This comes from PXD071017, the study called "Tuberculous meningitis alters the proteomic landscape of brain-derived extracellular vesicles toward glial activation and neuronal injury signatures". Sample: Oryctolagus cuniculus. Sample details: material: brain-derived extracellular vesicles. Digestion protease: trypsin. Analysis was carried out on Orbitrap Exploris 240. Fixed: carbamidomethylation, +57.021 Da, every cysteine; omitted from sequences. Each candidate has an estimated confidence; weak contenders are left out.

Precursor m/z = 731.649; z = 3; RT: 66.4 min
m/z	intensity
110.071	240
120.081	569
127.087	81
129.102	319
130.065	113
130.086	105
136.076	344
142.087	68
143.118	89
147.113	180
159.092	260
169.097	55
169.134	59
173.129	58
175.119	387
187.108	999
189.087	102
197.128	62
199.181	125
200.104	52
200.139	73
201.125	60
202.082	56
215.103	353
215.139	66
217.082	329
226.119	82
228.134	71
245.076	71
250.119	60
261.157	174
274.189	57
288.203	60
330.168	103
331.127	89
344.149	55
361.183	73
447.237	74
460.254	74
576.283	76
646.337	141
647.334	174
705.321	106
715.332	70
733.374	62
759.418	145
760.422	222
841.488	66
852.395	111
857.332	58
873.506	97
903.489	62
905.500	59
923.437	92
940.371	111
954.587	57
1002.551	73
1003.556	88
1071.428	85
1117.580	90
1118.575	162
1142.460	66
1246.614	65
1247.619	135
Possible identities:
1. DVLGMGHDDMAQAFEEWNK | confident
Modified residues: none
Calculated monoisotopic mass: 2191.9303 Da
Explained intensity: 46%
Bonds covered: 11 of 18
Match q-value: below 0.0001
Source protein: 6-phosphogluconate dehydrogenase, decarboxylating (PGD, G1T7Z0)
Location: 207-225
Fragment matches: 147.113 is y1 +K, 261.157 is y2 +N, 447.237 is y3 +W, 576.283 is y4 +E, 705.321 is y5 +E, 852.395 is y6 +F, 923.437 is y7 +A, 215.103 is b2 +DV, 940.371 is b9, 1071.428 is b10 +M, 1142.460 is b11 +A, 129.102 is y1-H2O, 130.086 is y1-NH3, 187.108 is a2, 200.104 is internal AQ, 110.071 is imm H, 120.081 is imm F, 159.092 is imm W
Likely interfering peptide: DVEDEILWVGER [z=2] - 175.119 is y1, 344.149 is b3, 361.183 is y3, 460.254 is y4, 646.337 is y5, 759.418 is y6